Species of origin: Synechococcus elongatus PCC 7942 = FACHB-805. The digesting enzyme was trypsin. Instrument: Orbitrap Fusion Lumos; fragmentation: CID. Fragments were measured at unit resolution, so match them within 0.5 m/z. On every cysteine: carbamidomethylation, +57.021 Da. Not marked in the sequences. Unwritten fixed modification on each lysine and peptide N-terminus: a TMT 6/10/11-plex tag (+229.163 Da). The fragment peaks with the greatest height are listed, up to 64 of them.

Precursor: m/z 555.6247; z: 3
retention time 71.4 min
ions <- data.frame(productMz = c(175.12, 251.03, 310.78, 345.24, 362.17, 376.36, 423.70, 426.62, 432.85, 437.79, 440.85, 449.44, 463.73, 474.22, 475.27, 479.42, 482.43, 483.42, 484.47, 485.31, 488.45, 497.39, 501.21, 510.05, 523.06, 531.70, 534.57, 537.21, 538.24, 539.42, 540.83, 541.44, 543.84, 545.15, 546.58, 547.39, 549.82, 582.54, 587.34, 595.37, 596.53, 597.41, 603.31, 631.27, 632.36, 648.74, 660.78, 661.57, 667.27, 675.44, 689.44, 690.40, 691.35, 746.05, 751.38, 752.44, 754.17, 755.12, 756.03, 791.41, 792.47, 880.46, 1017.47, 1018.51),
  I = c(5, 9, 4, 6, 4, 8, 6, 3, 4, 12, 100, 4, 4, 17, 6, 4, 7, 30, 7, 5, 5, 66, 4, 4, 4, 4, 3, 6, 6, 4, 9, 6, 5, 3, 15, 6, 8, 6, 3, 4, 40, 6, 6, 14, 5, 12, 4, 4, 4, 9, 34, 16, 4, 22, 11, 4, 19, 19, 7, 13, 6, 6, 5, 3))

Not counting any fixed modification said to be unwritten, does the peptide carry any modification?
None.

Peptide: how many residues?
A total of 11 residues.

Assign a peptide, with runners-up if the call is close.
* DRFPETSEWLR (prob. 0.99)

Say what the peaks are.
y1 175.12
y3 474.22
y4 603.31
y6 791.41
y8 1017.47
y10+++ 440.85
b1 345.24
b2 501.21
b2++ 251.03
b5++ 437.79
b6++ 488.45
b8++ 596.53
b9++ 689.44
b10++ 746.05
b2-H2O 483.42
b3-NH3 631.27
y3 M+1 475.27
b2-H2O M+1 484.47
b3-NH3 M+1 632.36
y6 M+1 792.47
y8 M+1 1018.51

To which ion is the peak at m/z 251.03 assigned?
The peak at m/z 251.03 is the ion b2++, which here means the first 2 residues (DR), charge 2+.